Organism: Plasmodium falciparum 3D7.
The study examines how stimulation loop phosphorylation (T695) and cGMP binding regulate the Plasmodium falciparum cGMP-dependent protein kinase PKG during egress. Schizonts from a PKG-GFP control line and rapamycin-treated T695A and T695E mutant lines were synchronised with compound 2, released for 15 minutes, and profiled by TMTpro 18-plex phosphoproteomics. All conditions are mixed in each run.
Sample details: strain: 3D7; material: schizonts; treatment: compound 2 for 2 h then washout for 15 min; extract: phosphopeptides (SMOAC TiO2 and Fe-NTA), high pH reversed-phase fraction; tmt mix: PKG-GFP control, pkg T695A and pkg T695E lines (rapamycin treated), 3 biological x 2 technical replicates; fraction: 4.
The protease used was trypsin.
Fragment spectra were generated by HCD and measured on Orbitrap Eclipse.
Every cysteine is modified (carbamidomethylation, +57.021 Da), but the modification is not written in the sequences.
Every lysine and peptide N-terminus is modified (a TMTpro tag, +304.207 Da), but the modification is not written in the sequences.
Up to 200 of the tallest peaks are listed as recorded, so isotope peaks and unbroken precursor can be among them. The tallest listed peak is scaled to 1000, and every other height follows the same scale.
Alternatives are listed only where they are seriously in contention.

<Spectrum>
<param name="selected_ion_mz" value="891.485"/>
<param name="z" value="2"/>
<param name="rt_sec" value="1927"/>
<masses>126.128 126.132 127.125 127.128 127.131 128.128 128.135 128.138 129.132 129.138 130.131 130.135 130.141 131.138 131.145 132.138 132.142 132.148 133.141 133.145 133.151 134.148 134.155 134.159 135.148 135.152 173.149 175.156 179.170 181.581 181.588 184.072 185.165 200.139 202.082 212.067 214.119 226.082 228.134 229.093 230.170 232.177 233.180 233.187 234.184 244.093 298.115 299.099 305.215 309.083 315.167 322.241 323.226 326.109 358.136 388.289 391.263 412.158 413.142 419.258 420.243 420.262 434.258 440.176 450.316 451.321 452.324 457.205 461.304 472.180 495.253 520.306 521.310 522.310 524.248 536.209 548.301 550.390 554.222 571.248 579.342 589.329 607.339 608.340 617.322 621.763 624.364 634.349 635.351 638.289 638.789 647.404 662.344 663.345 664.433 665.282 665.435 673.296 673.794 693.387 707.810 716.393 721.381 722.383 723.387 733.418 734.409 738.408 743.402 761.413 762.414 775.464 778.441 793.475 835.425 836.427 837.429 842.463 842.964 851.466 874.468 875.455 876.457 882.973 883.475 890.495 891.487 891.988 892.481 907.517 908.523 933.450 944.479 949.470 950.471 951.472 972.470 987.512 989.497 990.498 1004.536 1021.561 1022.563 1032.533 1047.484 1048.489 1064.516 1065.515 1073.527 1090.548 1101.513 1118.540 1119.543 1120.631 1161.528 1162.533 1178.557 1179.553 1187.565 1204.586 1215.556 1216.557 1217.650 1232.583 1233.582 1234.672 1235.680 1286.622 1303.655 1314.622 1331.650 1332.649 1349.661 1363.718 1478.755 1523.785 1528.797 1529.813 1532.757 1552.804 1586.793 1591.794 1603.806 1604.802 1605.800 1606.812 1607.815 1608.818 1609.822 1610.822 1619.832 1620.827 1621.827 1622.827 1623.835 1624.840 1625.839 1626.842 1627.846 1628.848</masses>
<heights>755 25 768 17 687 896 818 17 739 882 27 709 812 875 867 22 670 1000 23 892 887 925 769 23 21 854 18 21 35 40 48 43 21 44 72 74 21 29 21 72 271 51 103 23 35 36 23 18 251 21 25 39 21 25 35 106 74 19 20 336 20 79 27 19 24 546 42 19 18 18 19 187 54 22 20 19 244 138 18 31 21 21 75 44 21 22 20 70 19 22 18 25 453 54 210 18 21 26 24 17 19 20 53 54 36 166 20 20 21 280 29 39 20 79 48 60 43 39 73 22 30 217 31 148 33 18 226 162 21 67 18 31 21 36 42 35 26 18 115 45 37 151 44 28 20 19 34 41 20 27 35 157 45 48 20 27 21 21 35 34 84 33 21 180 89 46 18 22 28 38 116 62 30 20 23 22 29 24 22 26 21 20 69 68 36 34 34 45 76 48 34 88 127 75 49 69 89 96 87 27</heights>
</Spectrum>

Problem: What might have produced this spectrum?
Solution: NENVNNENVK
Estimated probability: 99%

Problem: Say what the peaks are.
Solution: 451.321 is y1 +K, 550.390 is y2 +V, 664.433 is y3 +N, 793.475 is y4 +E, 907.517 is y5 +N, 1021.561 is y6 +N, 1120.631 is y7 +V, 1234.672 is y8 +N, 1363.718 is y9 +E, 419.258 is b1 +N, 548.301 is b2 +E, 662.344 is b3 +N, 761.413 is b4 +V, 875.455 is b5 +N, 989.497 is b6 +N, 1118.540 is b7 +E, 1232.583 is b8 +N, 1331.650 is b9 +V, 647.404 is y3-NH3, 775.464 is y4-H2O, 1004.536 is y6-NH3, 1217.650 is y8-NH3, 743.402 is b4-H2O, 972.470 is b6-NH3, 1101.513 is b7-NH3, 1215.556 is b8-NH3, 1314.622 is b9-NH3, 391.263 is a1, 520.306 is a2, 634.349 is a3, 733.418 is a4, 1090.548 is a7, 1204.586 is a8, 1303.655 is a9, 882.973 is prec-NH3++, 891.487 is prec++, 214.119 is internal NV, 226.082 is internal EN-H2O, 229.093 is internal NN, 244.093 is internal EN, 358.136 is internal NNE, 457.205 is internal ENVN, 472.180 is internal NNEN, 305.215 is cleaved tag, 126.128 is reporter ion, 126.132 is reporter ion, 127.125 is reporter ion, 127.128 is reporter ion, 127.131 is reporter ion, 128.128 is reporter ion, 128.135 is reporter ion, 128.138 is reporter ion, 129.132 is reporter ion, 129.138 is reporter ion, 130.131 is reporter ion, 130.135 is reporter ion, 130.141 is reporter ion, 131.138 is reporter ion, 131.145 is reporter ion, 132.138 is reporter ion, 132.142 is reporter ion, 132.148 is reporter ion, 133.141 is reporter ion, 133.145 is reporter ion, 133.151 is reporter ion, 134.148 is reporter ion, 134.155 is reporter ion, 134.159 is reporter ion, 135.148 is reporter ion, 135.152 is reporter ion, 420.262 is b1 iso1, 452.324 is y1 iso1, 521.310 is a2 iso1, 522.310 is a2 iso2, 635.351 is a3 iso1, 663.345 is b3 iso1, 665.435 is y3 iso1, 762.414 is b4 iso1, 876.457 is b5 iso1, 883.475 is prec-NH3++ iso1, 891.988 is prec++ iso1, 892.481 is prec++ iso2, 908.523 is y5 iso1, 990.498 is b6 iso1, 1022.563 is y6 iso1, 1119.543 is b7 iso1, 1216.557 is b8-NH3 iso1, 1233.582 is b8 iso1, 1235.680 is y8 iso1, 1332.649 is b9 iso1